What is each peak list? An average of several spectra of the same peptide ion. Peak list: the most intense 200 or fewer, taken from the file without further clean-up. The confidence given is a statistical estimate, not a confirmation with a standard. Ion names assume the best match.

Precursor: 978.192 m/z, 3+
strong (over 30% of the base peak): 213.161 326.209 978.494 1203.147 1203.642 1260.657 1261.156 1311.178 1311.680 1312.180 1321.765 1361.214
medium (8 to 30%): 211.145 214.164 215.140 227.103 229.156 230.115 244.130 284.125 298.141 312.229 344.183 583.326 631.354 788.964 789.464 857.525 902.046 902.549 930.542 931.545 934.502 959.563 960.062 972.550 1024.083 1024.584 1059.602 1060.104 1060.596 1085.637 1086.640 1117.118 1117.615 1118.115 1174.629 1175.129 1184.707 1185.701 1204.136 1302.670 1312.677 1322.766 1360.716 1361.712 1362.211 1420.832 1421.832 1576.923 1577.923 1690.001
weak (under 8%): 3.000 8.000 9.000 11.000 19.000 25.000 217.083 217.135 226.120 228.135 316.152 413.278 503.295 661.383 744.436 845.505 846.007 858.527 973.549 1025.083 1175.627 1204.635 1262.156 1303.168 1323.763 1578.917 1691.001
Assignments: y4 503.30, y5 +Q 631.35, y6 +L 744.44, y7 +L 857.53, y8 +D 972.55, y9 +I 1085.64, y10 +V 1184.71, y11 +H 1321.77, y11++ 661.38, y12 +V 1420.83, y14 +GV 1576.92, y14++ 788.96, y15 +L 1690.00, y15++ 845.51, y16++ +L 902.05, y17++ +D 959.56, y18++ +E 1024.08, y19++ +A 1059.60, y20++ +D 1117.12, y21++ +D 1174.63, y22++ +G 1203.15, y23++ +D 1260.66, y24++ +T 1311.18, y25++ +V 1360.72, b2 +LV 213.16, b3 +V 312.23, b4 +T 413.28, y24-NH3++ 1302.67, internal-TD 217.08, internal-VTD-H2O 298.14, internal-VTD 316.15, b2 isotope 214.16, y14++ isotope 789.46, y15++ isotope 846.01, y7 isotope 858.53, y16++ isotope 902.55, y17++ isotope 960.06, y8 isotope 973.55, y18++ isotope 1024.58, y18++ 2nd isotope 1025.08, y19++ isotope 1060.10, y19++ 2nd isotope 1060.60, y9 isotope 1086.64, y20++ isotope 1117.62, y20++ 2nd isotope 1118.12, y21++ isotope 1175.13, y21++ 2nd isotope 1175.63, y10 isotope 1185.70, y22++ isotope 1203.64, y22++ 2nd isotope 1204.14, y22++ 3rd isotope 1204.64, y23++ isotope 1261.16, y24-NH3++ isotope 1303.17, y24++ isotope 1311.68, y24++ 2nd isotope 1312.18, y24++ 3rd isotope 1312.68, y11 isotope 1322.77, y11 2nd isotope 1323.76, y25++ isotope 1361.21, y25++ 2nd isotope 1361.71, y25++ 3rd isotope 1362.21, y12 isotope 1421.83, y14 isotope 1577.92, y14 2nd isotope 1578.92, y15 isotope 1691.00
Sequence: LVVTDGDDAEDLLGVVHVIDLLQQSLR
Certainty: 99%
Modified residues: none | Calculated monoisotopic mass: 2931.5553 Da | Matched intensity: 81% | Cleavages seen: 21 of 26 | From protein: UPF0053 protein YegH (yegH, P76389) | Position in protein: 336-362 | Species: Escherichia coli | Order not fixed by the main ion series: L1-V2, G14-V15, Q24-R27

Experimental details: Sample species: Escherichia coli. MS2 fragmentation method: HCD.